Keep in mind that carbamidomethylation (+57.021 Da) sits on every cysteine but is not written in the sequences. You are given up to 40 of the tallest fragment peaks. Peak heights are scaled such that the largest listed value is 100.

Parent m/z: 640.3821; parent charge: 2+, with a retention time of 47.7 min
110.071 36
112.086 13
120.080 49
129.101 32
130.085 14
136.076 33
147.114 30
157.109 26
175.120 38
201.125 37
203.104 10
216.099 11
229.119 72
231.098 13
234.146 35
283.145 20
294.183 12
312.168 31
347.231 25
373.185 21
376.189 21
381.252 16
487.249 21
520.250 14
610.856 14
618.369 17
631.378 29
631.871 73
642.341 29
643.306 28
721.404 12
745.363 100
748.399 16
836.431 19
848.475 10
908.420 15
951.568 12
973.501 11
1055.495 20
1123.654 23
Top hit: RPAEIVIATPGR [90%]
Modified residues: none | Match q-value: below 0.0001 | Source protein: ATP-dependent RNA helicase MSS116, mitochondrial (MSS116, Q5APM7) | Residues: 207-218 | Organism: Candida albicans | Measured neutral mass: 1278.750 Da | Stretches of unproven order: P2-T9, P10-G11
Marked peaks:
110.071 36 unknown
112.086 13 immonium R-NH3
120.080 49 unknown
129.101 32 unknown
130.085 14 unknown
136.076 33 unknown
147.114 30 unknown
157.109 26 y(1)-H2O
175.120 38 y(1)
201.125 37 unknown
203.104 10 unknown
216.099 11 unknown
229.119 72 unknown
231.098 13 unknown
234.146 35 unknown
283.145 20 unknown
294.183 12 unknown
312.168 31 y(3)-NH3
347.231 25 unknown
373.185 21 unknown
376.189 21 unknown
381.252 16 unknown
487.249 21 unknown
520.250 14 unknown
610.856 14 unknown
618.369 17 unknown
631.378 29 p-H2O(2+)
631.871 73 p-NH3(2+)
642.341 29 unknown
643.306 28 unknown
721.404 12 unknown
745.363 100 unknown
748.399 16 unknown
836.431 19 unknown
848.475 10 unknown
908.420 15 unknown
951.568 12 b(9)
973.501 11 unknown
1055.495 20 unknown
1123.654 23 y(11)

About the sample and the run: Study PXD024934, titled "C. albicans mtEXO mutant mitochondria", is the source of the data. Species of origin: Candida albicans. Sample conditions: material: isolated mitochondria; extract: FASP trypsin digest. Protease used: trypsin. How were the spectra acquired? On LTQ Orbitrap Elite, using HCD.